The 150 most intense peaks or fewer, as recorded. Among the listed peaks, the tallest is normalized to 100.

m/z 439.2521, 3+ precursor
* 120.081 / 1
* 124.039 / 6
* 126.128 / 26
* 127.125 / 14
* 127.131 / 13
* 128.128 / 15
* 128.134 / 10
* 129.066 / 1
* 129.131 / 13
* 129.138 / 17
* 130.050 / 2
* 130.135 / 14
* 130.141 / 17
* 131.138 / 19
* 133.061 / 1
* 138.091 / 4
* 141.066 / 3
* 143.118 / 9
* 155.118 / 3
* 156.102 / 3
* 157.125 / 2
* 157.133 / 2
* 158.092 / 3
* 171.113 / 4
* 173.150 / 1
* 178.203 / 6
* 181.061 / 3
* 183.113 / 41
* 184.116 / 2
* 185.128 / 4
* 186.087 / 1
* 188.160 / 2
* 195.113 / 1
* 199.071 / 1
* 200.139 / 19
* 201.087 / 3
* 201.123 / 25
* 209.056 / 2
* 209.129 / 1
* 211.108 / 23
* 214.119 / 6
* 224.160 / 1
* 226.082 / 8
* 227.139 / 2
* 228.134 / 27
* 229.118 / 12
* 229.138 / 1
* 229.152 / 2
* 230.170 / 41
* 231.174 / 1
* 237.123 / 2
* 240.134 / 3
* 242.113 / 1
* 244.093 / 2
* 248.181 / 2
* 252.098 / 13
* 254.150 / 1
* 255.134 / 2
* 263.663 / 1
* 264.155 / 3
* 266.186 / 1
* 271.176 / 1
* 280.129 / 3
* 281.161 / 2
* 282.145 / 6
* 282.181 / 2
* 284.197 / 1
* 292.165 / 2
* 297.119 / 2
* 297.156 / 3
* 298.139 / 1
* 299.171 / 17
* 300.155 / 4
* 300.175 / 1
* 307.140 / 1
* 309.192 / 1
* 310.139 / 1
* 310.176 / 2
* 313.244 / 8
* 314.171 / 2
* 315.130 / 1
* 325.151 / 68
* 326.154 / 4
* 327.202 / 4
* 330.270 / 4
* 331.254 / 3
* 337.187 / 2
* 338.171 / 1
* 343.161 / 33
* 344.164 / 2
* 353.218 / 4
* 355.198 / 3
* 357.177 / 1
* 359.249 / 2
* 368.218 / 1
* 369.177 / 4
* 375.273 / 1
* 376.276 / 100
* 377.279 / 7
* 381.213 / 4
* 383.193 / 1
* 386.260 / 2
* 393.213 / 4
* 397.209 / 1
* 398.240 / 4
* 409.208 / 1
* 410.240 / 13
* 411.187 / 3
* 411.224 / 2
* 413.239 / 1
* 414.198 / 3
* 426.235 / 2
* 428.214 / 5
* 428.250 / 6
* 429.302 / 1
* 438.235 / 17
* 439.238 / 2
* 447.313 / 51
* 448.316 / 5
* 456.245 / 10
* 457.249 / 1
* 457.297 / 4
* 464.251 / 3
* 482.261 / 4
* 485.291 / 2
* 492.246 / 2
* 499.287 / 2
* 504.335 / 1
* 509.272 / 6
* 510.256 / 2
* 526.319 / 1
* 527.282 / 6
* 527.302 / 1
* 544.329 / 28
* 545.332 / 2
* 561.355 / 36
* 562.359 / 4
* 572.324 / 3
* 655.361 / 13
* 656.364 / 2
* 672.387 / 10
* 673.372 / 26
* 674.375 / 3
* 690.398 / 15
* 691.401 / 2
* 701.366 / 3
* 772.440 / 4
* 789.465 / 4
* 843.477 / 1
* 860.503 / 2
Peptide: EVNLAVENAK[TMT6plex] 99%
PTMs: a TMT 6/10/11-plex tag on K10
Cleavages seen: 8 of 9
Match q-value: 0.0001
From protein: 4-trimethylaminobutyraldehyde dehydrogenase (Aldh9a1, Q9JLJ2)
Location: 50-59
Observed mass: 1314.734 Da
Residues the ladder does not order: E1-V2
Fragment ions:
| m/z | ion |
|---|---|
| 376.28 | y1 |
| 447.31 | y2 |
| 224.16 | y2++ |
| 561.36 | y3 |
| 690.40 | y4 |
| 789.47 | y5 |
| 860.50 | y6 |
| 229.12 | b2 |
| 343.16 | b3 |
| 456.25 | b4 |
| 527.28 | b5 |
| 359.25 | y1-NH3 |
| 429.30 | y2-H2O |
| 672.39 | y4-H2O |
| 673.37 | y4-NH3 |
| 337.19 | y4-NH3++ |
| 772.44 | y5-NH3 |
| 843.48 | y6-NH3 |
| 211.11 | b2-H2O |
| 325.15 | b3-H2O |
| 509.27 | b5-H2O |
| 510.26 | b5-NH3 |
| 201.12 | a2 |
| 428.25 | a4 |
| 499.29 | a5 |
| 143.12 | int AV-CO |
| 157.13 | int LA-CO |
| 158.09 | int NA-CO |
| 171.11 | int AV |
| 185.13 | int LA |
| 186.09 | int NA |
| 200.14 | int NL-CO |
| 214.12 | int VN |
| 226.08 | int EN-H2O |
| 228.13 | int NL |
| 244.09 | int EN |
| 282.15 | int AVE-H2O |
| 284.20 | int LAV |
| 297.12 | int ENA-H2O |
| 299.17 | int NLA |
| 300.16 | int AVE |
| 315.13 | int ENA |
| 327.20 | int VNL |
| 398.24 | int VNLA |
| 413.24 | int LAVE |
| 414.20 | int AVEN |
| 230.17 | tag ion |
| 126.13 | reporter |
| 127.13 | reporter |
| 127.13 | reporter |
| 128.13 | reporter |
| 128.13 | reporter |
| 129.13 | reporter |
| 129.14 | reporter |
| 130.14 | reporter |
| 130.14 | reporter |
| 131.14 | reporter |
| 229.14 | int NL isotope |
| 231.17 | tag ion isotope |
| 300.18 | int NLA isotope |
| 326.15 | b3-H2O isotope |
| 344.16 | b3 isotope |
| 377.28 | y1 isotope |
| 448.32 | y2 isotope |
| 457.25 | b4 isotope |
| 562.36 | y3 isotope |
| 674.38 | y4-NH3 isotope |
| 691.40 | y4 isotope |

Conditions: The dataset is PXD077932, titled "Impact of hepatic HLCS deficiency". The sample under study is from Mus musculus. Sample conditions: run type: fraction series; material: liver; genotype: Hlcs floxed; time: 24 h fasted; tmt mix: eGFP-injected control and iCre-injected Hlcs liver knockout; fraction: 10. Digestion protease: trypsin. Fragmentation was carried out by HCD, with Orbitrap Fusion Lumos as the instrument.